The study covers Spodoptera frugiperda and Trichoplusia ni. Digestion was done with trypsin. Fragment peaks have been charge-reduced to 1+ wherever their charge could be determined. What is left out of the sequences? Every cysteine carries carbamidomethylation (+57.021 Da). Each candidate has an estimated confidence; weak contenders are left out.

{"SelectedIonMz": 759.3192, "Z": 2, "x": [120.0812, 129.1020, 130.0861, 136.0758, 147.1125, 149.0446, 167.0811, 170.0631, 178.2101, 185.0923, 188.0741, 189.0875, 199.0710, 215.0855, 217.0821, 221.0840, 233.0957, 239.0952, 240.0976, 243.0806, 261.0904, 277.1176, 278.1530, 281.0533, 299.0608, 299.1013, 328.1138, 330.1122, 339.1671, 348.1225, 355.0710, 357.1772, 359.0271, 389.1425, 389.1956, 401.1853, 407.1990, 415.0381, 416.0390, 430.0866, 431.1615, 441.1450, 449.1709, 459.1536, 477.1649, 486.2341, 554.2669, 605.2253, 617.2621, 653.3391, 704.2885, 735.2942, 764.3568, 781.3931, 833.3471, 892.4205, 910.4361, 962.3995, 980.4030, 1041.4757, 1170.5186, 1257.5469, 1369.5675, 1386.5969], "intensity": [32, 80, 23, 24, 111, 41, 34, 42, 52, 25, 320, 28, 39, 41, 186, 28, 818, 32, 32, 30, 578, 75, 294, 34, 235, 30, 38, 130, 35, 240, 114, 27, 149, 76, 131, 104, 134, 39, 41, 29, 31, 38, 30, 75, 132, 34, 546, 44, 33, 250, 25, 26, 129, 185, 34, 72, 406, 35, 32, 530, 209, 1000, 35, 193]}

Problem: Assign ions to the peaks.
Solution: [(147.11, "y1+"), (278.15, "y2+"), (407.20, "y3+"), (554.27, "y4+"), (653.34, "y5+"), (781.39, "y6+"), (910.44, "y7+"), (1041.48, "y8+"), (1170.52, "y9+"), (1257.55, "y10+"), (1386.60, "y11+"), (261.09, "b2+"), (348.12, "b3+"), (477.16, "b4+"), (129.10, "y1-H2O+"), (130.09, "y1-NH3+"), (764.36, "y6-NH3+"), (892.42, "y7-H2O+"), (1369.57, "y11-NH3+"), (243.08, "b2-H2O+"), (330.11, "b3-H2O+"), (459.15, "b4-H2O+"), (233.10, "a2+"), (449.17, "a4+"), (189.09, "ES-CO internal"), (199.07, "ES-H2O internal"), (217.08, "ES internal"), (277.12, "FE internal"), (339.17, "EQV-H2O internal"), (357.18, "EQV internal"), (120.08, "immonium F")]

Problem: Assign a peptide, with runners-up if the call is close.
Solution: MESEMEQVFEMK
ID confidence: confident, 99%

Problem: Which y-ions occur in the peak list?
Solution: y1, y2, y3, y4, y5, y6, y7, y8, y9, y10 and y11.

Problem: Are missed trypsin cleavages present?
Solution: Missed sites: 0.

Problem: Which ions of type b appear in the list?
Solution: b2, b3 and b4.

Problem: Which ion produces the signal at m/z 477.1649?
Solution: Assignment for m/z 477.1649: b4+, i.e. the first 4 residues (MESE), charge 1+.